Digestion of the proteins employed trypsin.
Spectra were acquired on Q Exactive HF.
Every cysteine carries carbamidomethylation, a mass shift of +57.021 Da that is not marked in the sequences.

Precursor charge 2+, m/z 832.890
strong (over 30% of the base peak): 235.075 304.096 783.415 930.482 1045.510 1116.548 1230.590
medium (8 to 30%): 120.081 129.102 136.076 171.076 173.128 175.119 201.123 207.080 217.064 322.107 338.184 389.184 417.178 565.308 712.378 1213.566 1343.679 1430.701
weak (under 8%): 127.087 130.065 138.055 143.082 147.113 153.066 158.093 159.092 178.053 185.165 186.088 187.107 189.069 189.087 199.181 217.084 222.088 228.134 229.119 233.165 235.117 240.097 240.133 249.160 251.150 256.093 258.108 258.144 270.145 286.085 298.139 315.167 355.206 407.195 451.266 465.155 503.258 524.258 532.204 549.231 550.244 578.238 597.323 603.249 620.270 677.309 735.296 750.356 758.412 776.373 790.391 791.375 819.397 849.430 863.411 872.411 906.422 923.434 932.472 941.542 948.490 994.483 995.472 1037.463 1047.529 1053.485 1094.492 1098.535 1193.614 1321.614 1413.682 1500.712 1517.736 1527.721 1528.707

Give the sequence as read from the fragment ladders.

The precursor has m/z 832.890 and charge 2+, which gives a neutral mass of 1663.765 Da.

y ladder, starting at 19.018 for water plus a proton, read from the C-terminus:
y1 175.119: +156.101 = R
y2 338.184: +163.065 = Y
y3 451.266: +113.082 = L/I
y4 565.308: +114.042 = N
y5 712.378: +147.070 = F
y6 783.415: +71.037 = A
y7 930.482: +147.067 = F
y8 1045.510: +115.028 = D
y9 1116.548: +71.038 = A
y10 1230.590: +114.042 = N
y11 1343.679: +113.089 = L/I
y12 1430.701: +87.022 = S
y13 1517.736: +87.035 = S
The last y ion falls 147.04 short of MH+, which corresponds to M(+15.99)

From a start of one proton (1.007), the b ions read from the N-terminal end:
b2 235.075: +234.068 = a gap that may be M(+15.99) + S (this step gives no order)
b3 322.107: +87.032 = S
b5 549.231: +227.124 = a gap that may be A + R, or L/I + N, or Q + V (this step gives no order)
b6 620.270: +71.039 = A
b7 735.296: +115.026 = D

The match is the peptide M[Oxidation]SSINADFAFNLYR. Its calculated mass is 1663.766 Da. These steps cannot tell L from I.

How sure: almost certain
Peaks accounted for:
| m/z | ion |
|---|---|
| 1230.590 | y10 |
| 235.075 | b2 |
| 1045.510 | y8 |
| 930.482 | y7 |
| 1116.548 | y9 |
| 783.415 | y6 |
| 304.096 | b3-H2O |
| 1343.679 | y11 |
| 120.081 | Imm-F |
| 712.378 | y5 |
| 1430.701 | y12 |
| 136.076 | Imm-Y |
| 565.308 | y4 |
| 175.119 | y1 |
| 322.107 | b3 |
| 173.128 | int(SI-CO) |
| 207.080 | a2 |
| 417.178 | b4-H2O |
| 217.064 | b2-H2O |
| 201.123 | int(SI) |
| 1213.566 | y10-NH3 |
| 338.184 | y2 |
| 171.076 | b2-CH4SO |
| 1517.736 | y13 |
| 620.270 | b6 |
| 451.266 | y3 |
| 603.249 | b6-NH3 |
| 532.204 | b5-NH3 |
| 1413.682 | y12-NH3 |
| 228.134 | int(IN) |
| 1500.712 | y13-NH3 |
| 258.108 | b3-CH4SO |
| 1098.535 | y9-H2O |
| 158.093 | y1-NH3 |
| 186.088 | int(NA) |
| 315.167 | int(SIN) |
| 735.296 | b7 |
| 549.231 | b5 |